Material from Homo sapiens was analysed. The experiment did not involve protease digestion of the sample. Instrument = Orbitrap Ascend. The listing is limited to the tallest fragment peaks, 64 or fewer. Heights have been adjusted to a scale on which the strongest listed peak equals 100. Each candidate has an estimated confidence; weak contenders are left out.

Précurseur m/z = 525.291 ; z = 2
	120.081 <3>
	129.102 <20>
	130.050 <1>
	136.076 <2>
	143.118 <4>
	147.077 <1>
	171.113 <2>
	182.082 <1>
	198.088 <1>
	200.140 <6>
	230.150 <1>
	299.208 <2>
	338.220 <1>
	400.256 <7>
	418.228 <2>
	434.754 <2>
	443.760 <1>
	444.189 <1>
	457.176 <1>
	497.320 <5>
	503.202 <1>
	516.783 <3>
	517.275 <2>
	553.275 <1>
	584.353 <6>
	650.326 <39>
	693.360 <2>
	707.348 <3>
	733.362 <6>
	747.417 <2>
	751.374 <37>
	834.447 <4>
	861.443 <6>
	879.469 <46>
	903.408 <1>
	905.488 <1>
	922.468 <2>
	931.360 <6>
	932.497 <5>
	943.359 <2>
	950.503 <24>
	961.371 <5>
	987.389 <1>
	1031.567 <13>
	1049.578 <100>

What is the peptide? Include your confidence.
VAKTPRNTY
ID confidence: 99%

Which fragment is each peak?
1049.58,p
879.47,y7
650.33,y5
751.37,y6
950.50,y8
400.26,b4
733.36,y6-H2O
200.14,int. AK
932.50,y8-H2O
143.12,a2
516.78,p-NH3^2
299.21,b3
171.11,b2
136.08,imm. Y
434.75,b8^2
230.15,int. KT
182.08,y1
553.28,y4
Likely co-fragmented peptide: GSASYSPPRK, charge 2, m/z 525.27; its peaks: y4 497.32, y5 584.35, y6 747.42, y7 834.45, y8 905.49